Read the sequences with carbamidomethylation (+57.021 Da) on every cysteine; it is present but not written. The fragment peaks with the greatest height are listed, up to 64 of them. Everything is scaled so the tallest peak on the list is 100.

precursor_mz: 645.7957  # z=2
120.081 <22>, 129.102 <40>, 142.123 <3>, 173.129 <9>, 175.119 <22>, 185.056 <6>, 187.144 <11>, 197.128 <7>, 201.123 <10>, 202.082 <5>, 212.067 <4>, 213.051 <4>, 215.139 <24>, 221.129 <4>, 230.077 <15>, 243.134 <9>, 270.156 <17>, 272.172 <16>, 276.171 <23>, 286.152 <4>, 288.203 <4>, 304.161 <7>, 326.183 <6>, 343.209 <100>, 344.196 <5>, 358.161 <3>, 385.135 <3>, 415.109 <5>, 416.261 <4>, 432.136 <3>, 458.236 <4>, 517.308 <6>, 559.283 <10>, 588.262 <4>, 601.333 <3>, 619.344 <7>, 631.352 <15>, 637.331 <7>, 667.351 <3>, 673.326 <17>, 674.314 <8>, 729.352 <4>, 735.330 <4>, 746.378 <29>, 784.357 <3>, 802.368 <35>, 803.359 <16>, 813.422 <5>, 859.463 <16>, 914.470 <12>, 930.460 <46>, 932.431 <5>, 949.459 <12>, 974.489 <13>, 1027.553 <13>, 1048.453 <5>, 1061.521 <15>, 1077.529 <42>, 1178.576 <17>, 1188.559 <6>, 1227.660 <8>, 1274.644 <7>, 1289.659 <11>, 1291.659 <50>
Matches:
1) DNSDLDNTQIR (0.90)
Formula: C50H83N17O23; Precursor mass error: -6.1 ppm; Source protein: Putative Surface associated S-layer protein (NCAV_0187, A0A2K5AP30); Location: 676-686; Protein's organism: Candidatus Nitrosocaldus; Precursor neutral mass: 1289.577 Da; Order not fixed by the main ion series: D1-N2
Assignments: 175.12 -> y1; 288.20 -> y2; 416.26 -> y3; 517.31 -> y4; 631.35 -> y5; 746.38 -> y6; 859.46 -> y7; 974.49 -> y8; 1061.52 -> y9; 230.08 -> b2; 432.14 -> b4; 729.35 -> y6-NH3; 212.07 -> b2-H2O; 213.05 -> b2-NH3; 415.11 -> b4-NH3; 202.08 -> a2

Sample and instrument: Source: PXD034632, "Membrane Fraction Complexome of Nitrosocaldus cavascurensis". The origin of the sample is Candidatus Nitrosocaldus cavascurensis. Recorded for this sample: material: cell membrane fraction; medium: freshwater medium with 1 mM ammonium chloride and 1 mM pyruvate; setting: bioreactor batch culture at 68 °C, pH 7.0; extract: n-dodecyl-beta-D-maltoside solubilized membrane proteins, blue-native PAGE gel bands. The sample was digested using trypsin. Mass spectrometer used: Q Exactive HF. Fragments with a clear isotope pattern were recalculated as singly charged ions.